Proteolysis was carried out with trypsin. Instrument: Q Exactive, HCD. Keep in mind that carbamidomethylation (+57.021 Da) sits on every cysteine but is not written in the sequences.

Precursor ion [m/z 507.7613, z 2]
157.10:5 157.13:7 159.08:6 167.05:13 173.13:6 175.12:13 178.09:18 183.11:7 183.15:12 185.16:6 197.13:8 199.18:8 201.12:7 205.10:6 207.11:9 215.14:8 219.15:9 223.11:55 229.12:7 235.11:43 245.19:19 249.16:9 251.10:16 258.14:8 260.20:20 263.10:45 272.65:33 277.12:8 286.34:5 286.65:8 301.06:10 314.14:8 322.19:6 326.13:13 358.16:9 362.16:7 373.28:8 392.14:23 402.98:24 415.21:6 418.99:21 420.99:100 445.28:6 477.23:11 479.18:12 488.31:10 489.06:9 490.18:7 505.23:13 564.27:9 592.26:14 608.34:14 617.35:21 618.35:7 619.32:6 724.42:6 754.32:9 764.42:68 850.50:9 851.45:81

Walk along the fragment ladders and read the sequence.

The 2+ precursor at m/z 507.7613 corresponds to a neutral mass of 1013.508 Da.

y ions in order from the C-terminus, measured from water plus a proton (19.018):
y2 260.20: +241.18 = tentatively K + L/I, order unknown
y3 373.28: +113.08 = L/I
y4 488.31: +115.03 = D
y5 617.35: +129.04 = E
y6 764.42: +147.07 = F
y7 851.45: +87.03 = S
Intact peptide (MH+) less the final y ion: 163.07 = Y

That gives YSFEDL[241.18]; these steps do not settle the rest. I and L are not distinguished.

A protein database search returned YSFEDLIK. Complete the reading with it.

The gap of 241.18 is IK, calculated 241.179.
The peptide's calculated mass is 1013.507 Da.

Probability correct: 99%
Matched peaks: a2 = 223.11, b2 = 251.10, y2 = 260.20, int EDL = 358.16, y3 = 373.28, int FED = 392.14, int SFED = 479.18, y4 = 488.31, int FEDL = 505.23, y5 = 617.35, y6 = 764.42, y7 = 851.45